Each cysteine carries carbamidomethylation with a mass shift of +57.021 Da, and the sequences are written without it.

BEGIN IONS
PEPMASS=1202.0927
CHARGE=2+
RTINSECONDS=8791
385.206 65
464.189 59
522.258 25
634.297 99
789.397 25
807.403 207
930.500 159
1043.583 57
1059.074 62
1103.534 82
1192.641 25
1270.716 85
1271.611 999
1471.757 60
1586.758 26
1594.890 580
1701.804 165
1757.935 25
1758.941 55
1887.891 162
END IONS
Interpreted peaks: 385.206 b4-H2O | 464.189 y3 | 634.297 y5 | 1103.534 y11 | 1271.611 y13 | 1471.757 y15 | 1586.758 y16 | 1701.804 y17 | 1887.891 y19
Best match: ITSTISVDDSLPAGGQGAVGIECR, probability 90%
Mods: only the fixed ones | Chemical formula: C99H167N29O38S | Calculated monoisotopic mass: 2402.1748 Da | Share of listed intensity explained: 57% | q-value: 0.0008 | Species: Pseudomonas putida | Order not fixed by the main ion series: I1-I5, S6-V7, S10-L11, P12-A13, G14-V19, G20-I21, E22-R24
Probably co-isolated: WVKETYPQVQVIGGNIATGAAAK [z=2] - 807.403 b6 | 930.500 y11 | 1043.583 y12 | 1270.716 y14 | 1594.890 y17

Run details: The sample comes from Pseudomonas putida KT2440. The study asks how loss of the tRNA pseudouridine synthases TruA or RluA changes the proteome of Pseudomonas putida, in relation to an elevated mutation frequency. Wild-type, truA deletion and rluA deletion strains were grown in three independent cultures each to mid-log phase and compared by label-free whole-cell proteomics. The sample: strain: PaW85 (KT2440 isogenic); material: whole cells; genotype: wild type; medium: M9 glucose + casamino acids; time: mid-log phase. enzyme=trypsin. Spectra from LTQ Orbitrap XL.